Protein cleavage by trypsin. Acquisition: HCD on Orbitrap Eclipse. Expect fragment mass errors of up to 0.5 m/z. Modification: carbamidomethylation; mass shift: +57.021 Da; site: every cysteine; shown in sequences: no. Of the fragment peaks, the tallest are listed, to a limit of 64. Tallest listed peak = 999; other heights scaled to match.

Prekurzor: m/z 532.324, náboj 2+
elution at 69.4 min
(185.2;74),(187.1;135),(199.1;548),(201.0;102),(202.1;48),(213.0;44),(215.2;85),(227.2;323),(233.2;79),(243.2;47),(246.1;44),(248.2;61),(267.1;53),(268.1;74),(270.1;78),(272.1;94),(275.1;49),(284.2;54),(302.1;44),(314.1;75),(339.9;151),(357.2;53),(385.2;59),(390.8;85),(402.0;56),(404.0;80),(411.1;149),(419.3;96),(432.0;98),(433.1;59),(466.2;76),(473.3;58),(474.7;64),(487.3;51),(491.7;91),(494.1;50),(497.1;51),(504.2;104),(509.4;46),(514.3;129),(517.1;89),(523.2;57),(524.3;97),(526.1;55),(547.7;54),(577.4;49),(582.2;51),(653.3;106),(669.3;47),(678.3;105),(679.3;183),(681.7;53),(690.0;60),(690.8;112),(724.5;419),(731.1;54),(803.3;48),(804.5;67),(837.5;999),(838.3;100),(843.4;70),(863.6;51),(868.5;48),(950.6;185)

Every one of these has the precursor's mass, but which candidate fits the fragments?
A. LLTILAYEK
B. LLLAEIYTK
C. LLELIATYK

Answer: B
Ion matches (b and y): 4 for A, 10 for B and 7 for C.

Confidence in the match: 99%
Peak annotations: a2 = 199.1, b2 = 227.2, y2 = 248.2, y3 or b4 = 411.1, y7^2 = 419.3, y4 = 524.3, y5 or b6 = 653.3, y6 = 724.5, y7 = 837.5, y8 = 950.6